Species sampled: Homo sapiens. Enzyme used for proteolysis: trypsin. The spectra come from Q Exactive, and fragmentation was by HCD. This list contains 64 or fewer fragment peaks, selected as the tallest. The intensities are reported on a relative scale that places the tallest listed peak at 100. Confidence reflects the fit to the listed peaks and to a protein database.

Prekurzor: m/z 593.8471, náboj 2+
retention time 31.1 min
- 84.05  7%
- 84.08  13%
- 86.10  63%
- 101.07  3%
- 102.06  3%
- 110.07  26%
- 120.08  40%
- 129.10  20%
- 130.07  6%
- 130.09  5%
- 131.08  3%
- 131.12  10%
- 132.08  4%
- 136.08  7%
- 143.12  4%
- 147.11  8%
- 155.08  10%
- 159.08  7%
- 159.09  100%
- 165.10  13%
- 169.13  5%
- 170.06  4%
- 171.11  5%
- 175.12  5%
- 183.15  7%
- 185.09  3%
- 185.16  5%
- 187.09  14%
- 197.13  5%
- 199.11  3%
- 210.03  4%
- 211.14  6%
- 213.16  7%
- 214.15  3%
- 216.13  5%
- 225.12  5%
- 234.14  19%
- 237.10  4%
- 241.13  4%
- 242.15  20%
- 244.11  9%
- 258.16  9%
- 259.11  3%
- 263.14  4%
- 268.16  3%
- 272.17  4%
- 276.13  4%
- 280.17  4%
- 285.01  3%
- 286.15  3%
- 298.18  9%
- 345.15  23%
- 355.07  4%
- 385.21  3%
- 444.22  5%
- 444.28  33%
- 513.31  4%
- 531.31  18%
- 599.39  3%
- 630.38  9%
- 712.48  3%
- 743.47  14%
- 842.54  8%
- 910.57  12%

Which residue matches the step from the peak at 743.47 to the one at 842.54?
The spacing of 99.07 matches valine (V), whose residue mass is 99.07.

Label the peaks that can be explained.
84.08 → K-NH3 immonium
86.10 → L/I immonium
129.10 → y1-H2O
130.09 → y1-NH3
131.08 → a2
147.11 → y1
159.08 → b2
159.09 → W immonium
183.15 → internal PL-CO
185.09 → internal SP
185.16 → internal VL-CO
211.14 → internal PL
213.16 → internal VL
216.13 → y2-H2O
234.14 → y2
244.11 → internal GW
258.16 → internal WV-CO
280.17 → internal SPL-H2O
286.15 → internal WV
298.18 → internal SPL
345.15 → b3
385.21 → internal SPLS
444.22 → b4
444.28 → y4
513.31 → y5-H2O
531.31 → y5
630.38 → y6
743.47 → y7
842.54 → y8

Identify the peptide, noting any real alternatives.
TGWVLVSPLSK - 99%

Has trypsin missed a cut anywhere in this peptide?
The peptide contains none.